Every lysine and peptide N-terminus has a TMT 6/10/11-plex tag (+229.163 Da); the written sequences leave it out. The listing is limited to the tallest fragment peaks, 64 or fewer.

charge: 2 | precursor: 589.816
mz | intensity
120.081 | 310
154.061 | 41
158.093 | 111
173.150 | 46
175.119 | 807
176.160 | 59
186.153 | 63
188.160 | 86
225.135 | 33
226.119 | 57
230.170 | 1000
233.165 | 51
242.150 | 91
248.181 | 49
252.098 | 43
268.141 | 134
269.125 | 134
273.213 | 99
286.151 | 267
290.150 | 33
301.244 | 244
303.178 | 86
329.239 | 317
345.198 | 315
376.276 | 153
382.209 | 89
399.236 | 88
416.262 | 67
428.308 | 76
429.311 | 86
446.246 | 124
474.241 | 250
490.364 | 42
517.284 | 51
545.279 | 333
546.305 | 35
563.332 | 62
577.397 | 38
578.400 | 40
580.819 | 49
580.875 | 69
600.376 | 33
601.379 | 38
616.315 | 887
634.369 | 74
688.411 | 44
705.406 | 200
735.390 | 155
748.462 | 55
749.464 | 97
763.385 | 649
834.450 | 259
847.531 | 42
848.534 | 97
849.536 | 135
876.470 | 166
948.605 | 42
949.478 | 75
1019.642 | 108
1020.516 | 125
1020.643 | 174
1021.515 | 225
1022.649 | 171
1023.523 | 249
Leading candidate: DEAAFLQR (90%)
Modifications: only the fixed ones | Elemental formula: C49[13C]4H84N13[15N]O16 | Monoisotopic mass: 1177.6294 Da | Intensity explained: 63% | Bond coverage: 7 of 7 | Protein match: dynamin GTPase (Drp1, Q8IHG0) | Precursor neutral mass: 1177.617 Da
Annotation: 175.119 = y1, 303.178 = y2, 416.262 = y3, 563.332 = y4, 634.369 = y5, 705.406 = y6, 834.450 = y7, 345.198 = b1, 474.241 = b2, 545.279 = b3, 616.315 = b4, 763.385 = b5, 876.470 = b6, 158.093 = y1-NH3, 286.151 = y2-NH3, 399.236 = y3-NH3, 546.305 = y4-NH3, 446.246 = a2, 517.284 = a3, 735.390 = a5, 580.819 = prec-H2O(2+), 242.150 = int(LQ), 290.150 = int(AAF), 120.081 = imm F, 230.170 = intact tag

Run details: Sample origin: Drosophila melanogaster. Sample details: run type: fraction series; strain: w1118; material: thorax (skeletal muscle), male; mixed conditions: age 1 week and 8 weeks; fraction: 4. Protein cleavage by trypsin. Acquisition: HCD on Orbitrap Fusion.